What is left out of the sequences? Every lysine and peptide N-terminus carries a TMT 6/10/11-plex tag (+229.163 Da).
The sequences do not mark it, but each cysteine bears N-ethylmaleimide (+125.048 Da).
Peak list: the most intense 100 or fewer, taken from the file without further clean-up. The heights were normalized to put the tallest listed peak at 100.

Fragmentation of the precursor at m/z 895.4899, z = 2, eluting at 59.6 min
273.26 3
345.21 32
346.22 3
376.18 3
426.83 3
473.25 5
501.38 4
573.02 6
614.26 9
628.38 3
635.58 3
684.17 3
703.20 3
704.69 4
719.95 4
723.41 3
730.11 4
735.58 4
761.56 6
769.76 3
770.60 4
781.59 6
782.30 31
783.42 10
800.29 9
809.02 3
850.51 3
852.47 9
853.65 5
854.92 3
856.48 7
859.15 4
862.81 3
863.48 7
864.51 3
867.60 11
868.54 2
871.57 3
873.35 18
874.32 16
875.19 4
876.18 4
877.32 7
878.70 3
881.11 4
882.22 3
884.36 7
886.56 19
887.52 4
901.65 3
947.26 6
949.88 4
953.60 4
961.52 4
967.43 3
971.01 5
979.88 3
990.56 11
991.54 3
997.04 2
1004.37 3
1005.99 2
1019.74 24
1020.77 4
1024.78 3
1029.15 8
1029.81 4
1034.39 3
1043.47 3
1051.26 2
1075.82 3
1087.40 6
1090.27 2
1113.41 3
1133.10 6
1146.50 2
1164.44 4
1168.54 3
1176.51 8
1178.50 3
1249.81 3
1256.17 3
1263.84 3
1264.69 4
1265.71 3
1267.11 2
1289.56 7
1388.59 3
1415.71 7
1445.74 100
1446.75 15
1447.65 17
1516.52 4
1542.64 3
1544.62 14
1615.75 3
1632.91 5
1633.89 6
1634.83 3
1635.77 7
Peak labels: 1445.74 y13, 345.21 b1, 782.30 b5-H2O, 886.56 precursor-H2O^2, 873.35 a6, 1446.75 y13 isotope, 990.56 y9, 614.26 b4, 800.29 b5, 1176.51 y10, 1289.56 y11, 884.36 b6-NH3, 1415.71 b11, 473.25 a3, 501.38 b3, 1615.75 b13, 1388.59 y12, 991.54 y9 isotope
Possible sequences:
1. N(deam)GVLWTQGSLETVR - 0.99
Elemental formula: C76[13C]4H129N20[15N]O25
Calculated mass: 1788.9573 Da
Protein: Sialoadhesin (Siglec1, Q62230)

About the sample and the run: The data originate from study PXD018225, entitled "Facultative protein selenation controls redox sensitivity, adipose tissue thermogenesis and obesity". The material is from Mus musculus. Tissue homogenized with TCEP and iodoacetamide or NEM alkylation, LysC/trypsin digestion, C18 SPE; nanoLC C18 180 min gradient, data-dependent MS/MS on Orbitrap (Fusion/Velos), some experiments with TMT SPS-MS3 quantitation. Protease used: trypsin. The measurements used LTQ Orbitrap Velos as the mass spectrometer and CID for fragmentation. MS2 resolution: low (0.5 m/z tolerance).